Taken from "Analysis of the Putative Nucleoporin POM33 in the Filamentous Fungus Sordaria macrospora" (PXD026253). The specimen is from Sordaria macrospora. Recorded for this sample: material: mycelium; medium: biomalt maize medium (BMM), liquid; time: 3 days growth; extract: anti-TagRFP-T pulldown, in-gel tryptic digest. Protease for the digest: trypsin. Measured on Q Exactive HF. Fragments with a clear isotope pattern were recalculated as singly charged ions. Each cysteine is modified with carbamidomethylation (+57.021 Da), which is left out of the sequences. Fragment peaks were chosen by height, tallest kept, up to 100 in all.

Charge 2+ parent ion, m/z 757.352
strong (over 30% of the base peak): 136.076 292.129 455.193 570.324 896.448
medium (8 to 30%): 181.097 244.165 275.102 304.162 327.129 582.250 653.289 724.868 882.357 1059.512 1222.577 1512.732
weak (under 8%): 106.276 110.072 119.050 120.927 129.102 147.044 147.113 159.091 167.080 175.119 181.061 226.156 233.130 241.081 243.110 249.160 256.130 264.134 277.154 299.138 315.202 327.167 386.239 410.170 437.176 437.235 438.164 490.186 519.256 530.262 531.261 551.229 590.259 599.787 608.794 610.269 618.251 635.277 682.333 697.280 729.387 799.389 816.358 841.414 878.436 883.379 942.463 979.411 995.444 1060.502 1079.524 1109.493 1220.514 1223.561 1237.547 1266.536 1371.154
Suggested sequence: YQYYPGGDPSAAPK (confidence 0.99)
Modified residues: none
Chemical formula: C70H96N16O22
Monoisotopic mass: 1512.6885 Da
Bond coverage: 9 of 13
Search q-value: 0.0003
Taxon: Sordaria macrospora
Observed mass: 1512.689 Da
Order not shown by the fragments: Y1-Q2, G6-D8, P9-S10
Marked peaks: b2 at 292.129; y10 at 896.448; imm Y at 136.076; y6 at 570.324; b3 at 455.193; int. PGGD at 327.129; y11 at 1059.512; b2-NH3 at 275.102; y12 at 1222.577; y2 at 244.165; int. PSAA at 327.167; y9 at 799.389; y1-H2O at 129.102; a2 at 264.134; a4 at 590.259; y1 at 147.113; b3-NH3 at 438.164; y10-H2O at 878.436; y4 at 386.239; y11(2+) at 530.262; y3 at 315.202; int. PSA at 256.130; b4 at 618.251; y2-H2O at 226.156